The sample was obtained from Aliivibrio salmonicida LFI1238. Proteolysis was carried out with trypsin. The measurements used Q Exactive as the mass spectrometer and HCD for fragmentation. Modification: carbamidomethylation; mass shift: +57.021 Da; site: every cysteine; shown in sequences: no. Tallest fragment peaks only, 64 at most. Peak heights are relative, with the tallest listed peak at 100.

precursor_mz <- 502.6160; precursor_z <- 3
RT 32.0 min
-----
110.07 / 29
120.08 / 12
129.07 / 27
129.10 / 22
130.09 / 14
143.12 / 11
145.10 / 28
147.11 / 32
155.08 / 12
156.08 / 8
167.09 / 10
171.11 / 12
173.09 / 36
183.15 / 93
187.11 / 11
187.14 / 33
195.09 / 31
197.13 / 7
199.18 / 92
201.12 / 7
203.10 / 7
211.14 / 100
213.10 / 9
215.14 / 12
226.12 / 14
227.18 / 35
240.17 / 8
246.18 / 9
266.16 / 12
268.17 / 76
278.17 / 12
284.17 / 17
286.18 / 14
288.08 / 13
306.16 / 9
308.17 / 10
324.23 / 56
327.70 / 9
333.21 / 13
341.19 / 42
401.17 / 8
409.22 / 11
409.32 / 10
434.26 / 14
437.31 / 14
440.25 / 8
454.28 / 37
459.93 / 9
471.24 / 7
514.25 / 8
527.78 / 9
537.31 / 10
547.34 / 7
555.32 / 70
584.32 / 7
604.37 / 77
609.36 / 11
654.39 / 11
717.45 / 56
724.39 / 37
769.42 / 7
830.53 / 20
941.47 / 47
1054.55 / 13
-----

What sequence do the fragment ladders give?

The precursor, m/z 502.6160 with charge state 3+, has neutral mass 1504.826 Da.

y series (read from the C-terminus; start 19.018, water plus a proton):
y1 147.11: +128.09 = K
y2 284.17: +137.06 = H
y3 341.19: +57.02 = G
y4 454.28: +113.09 = L/I
y5 555.32: +101.04 = T
y6 654.39: +99.07 = V
y7 769.42: +115.03 = D
y9 941.47: +172.05 = a gap, perhaps D + G
y10 1054.55: +113.08 = L/I
Spacing between the final y ion and MH+: 451.28 = an unread stretch

For the b series, read from the N-terminus and start from a proton (1.007):
b? 129.07: +128.06 = a gap, perhaps Q, or A + G
b? 226.12: +97.05 = P

Given the precursor mass, the b ion at 226.12 and the y ion at 1054.55 break bonds that are 226.17 apart: possibly L/I + L/I

Result: [128.06]P[226.17]L[172.05]DVTLGHK, incomplete where a mass is shown. L is written for L/I.

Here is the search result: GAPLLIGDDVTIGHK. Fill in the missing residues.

GA accounts for the 128.06 gap (calc. 128.059).
LL accounts for the 226.17 gap (calc. 226.168).
GD accounts for the 172.05 gap (calc. 172.048).
Whole peptide: calculated 1504.825 Da, measured 1504.826.

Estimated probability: 99%
Peaks accounted for:
mz,ion
110.07,imm(H)
129.07,b2+
129.10,y1-H2O+
130.09,y1-NH3+
147.11,y1+
226.12,b3+
266.16,y2-H2O+
278.17,y5++
284.17,y2+
288.08,int(GDD)
308.17,int(IGH)
324.23,int(PLL)
327.70,y6++
341.19,y3+
401.17,int(IGDD)
409.22,int(TIGH)
437.31,int(PLLI)
454.28,y4+
459.93,y13+++
471.24,y9++
527.78,y10++
537.31,y5-H2O+
555.32,y5+
584.32,y11++
609.36,int(PLLIGD)
654.39,y6+
769.42,y7+
941.47,y9+
1054.55,y10+
Probably mixed in: ATILGLTSVK, charge 2, m/z 501.81; its peaks: b2+ 173.09, y2+ 246.18, b3+ 286.18, y3+ 333.21, y4+ 434.26, y5+ 547.34, y6+ 604.37, y7+ 717.45, y8+ 830.53